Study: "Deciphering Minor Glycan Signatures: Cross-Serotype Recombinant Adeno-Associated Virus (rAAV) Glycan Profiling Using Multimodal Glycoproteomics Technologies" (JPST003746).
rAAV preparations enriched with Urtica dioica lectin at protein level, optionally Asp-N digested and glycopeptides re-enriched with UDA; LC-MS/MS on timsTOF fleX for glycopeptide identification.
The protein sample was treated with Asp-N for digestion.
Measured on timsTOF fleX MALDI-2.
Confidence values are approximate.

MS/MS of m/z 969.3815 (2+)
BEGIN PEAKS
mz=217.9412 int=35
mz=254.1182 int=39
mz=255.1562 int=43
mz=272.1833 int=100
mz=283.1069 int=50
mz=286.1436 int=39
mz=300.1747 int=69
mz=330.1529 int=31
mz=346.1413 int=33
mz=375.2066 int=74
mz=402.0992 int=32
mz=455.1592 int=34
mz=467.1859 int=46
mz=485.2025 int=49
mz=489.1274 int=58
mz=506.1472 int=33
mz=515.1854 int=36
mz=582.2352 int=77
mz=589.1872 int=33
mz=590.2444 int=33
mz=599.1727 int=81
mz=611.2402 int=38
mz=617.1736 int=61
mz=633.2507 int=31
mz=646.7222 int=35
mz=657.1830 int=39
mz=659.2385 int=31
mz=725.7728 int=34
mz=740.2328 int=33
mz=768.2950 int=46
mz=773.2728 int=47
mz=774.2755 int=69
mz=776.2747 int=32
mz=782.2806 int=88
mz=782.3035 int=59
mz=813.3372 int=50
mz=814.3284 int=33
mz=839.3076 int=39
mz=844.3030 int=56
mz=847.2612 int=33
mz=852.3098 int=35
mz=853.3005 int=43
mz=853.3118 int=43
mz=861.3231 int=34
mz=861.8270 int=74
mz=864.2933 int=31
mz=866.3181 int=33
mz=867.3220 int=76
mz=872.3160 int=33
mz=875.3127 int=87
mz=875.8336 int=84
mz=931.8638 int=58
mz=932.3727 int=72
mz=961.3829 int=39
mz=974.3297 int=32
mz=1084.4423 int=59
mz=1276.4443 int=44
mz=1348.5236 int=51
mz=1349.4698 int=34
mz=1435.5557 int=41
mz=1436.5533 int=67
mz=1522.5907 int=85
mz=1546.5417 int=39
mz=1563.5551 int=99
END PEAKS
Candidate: DGVGSSSGNWHC[+45.9877]DSQWLG
Match confidence: high
Fragment annotation:
y3: 375.2066
y11: 1348.5236
y12: 1435.5557
y13: 1522.5907
b7: 590.2444
b11: 1084.4423
b15: 1563.5551
b15(2+): 782.2806
b16(2+): 875.3127
b17(2+): 931.8638
b3-H2O: 254.1182
b6-H2O: 485.2025
b15-NH3: 1546.5417
b15-H2O(2+): 773.2728
b16-H2O(2+): 866.3181
b17(2+) iso1: 932.3727
y12 iso1: 1436.5533